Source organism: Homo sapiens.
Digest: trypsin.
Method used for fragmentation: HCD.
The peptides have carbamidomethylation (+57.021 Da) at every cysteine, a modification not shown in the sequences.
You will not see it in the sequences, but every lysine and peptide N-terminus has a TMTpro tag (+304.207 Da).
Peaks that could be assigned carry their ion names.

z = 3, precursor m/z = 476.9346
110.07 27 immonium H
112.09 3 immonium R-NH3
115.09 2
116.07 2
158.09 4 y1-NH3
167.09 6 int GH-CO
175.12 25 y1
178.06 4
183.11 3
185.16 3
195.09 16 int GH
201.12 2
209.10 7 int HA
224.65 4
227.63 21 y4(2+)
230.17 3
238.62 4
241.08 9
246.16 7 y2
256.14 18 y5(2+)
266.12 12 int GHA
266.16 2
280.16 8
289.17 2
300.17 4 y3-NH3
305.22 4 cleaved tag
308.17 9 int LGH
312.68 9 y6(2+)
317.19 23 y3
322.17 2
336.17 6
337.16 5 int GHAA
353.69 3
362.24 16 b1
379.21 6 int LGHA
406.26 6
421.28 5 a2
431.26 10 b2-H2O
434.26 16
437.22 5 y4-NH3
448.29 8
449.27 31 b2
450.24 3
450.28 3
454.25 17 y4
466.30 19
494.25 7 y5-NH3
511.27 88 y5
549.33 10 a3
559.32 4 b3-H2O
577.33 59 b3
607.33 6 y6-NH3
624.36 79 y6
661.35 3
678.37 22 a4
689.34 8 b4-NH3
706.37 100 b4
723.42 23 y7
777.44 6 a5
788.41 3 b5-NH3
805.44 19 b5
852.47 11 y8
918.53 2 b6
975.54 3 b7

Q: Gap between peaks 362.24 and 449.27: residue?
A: The difference is 87.03, which corresponds to serine (S), residue mass 87.03.

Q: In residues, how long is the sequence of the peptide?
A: It contains 11 residues.

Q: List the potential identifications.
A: GSQEVLGHAAR [near certain]

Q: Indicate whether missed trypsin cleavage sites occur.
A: The peptide contains none.

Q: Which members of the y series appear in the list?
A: y1, y2, y3, y4, y5, y6, y7 and y8.

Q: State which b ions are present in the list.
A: b1, b2, b3, b4, b5, b6 and b7.